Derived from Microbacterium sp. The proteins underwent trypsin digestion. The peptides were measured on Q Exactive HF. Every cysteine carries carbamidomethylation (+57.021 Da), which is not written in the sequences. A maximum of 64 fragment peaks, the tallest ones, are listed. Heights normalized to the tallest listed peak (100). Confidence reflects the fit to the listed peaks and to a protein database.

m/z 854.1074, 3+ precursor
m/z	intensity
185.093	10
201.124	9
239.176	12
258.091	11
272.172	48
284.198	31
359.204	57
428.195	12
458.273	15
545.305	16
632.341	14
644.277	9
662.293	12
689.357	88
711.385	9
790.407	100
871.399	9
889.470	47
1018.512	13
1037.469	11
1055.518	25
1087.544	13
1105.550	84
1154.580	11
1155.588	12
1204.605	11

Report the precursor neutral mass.
The neutral mass is 2559.300 Da, from (m/z − 1.00728) × 3.

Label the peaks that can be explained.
[(272.172, "y2 +PR"), (359.204, "y3 +S"), (458.273, "y4 +V"), (545.305, "y5 +S"), (632.341, "y6 +S"), (689.357, "y7 +G"), (790.407, "y8 +T"), (889.470, "y9 +V"), (1018.512, "y10 +E"), (1105.550, "y11 +S"), (1204.605, "y12 +V"), (284.198, "b3 +GII"), (711.385, "b7"), (1055.518, "b11"), (1154.580, "b12 +V"), (1087.544, "y11-H2O"), (185.093, "internal SP"), (201.124, "internal VT"), (258.091, "internal PC"), (428.195, "internal IPCG"), (1155.588, "b12 13C")]

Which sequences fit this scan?
1) GIIPCGITDAGVTTVSEVTGSSVSPR (probable)

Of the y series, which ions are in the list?
y2, y3, y4, y5, y6, y7, y8, y9, y10, y11 and y12.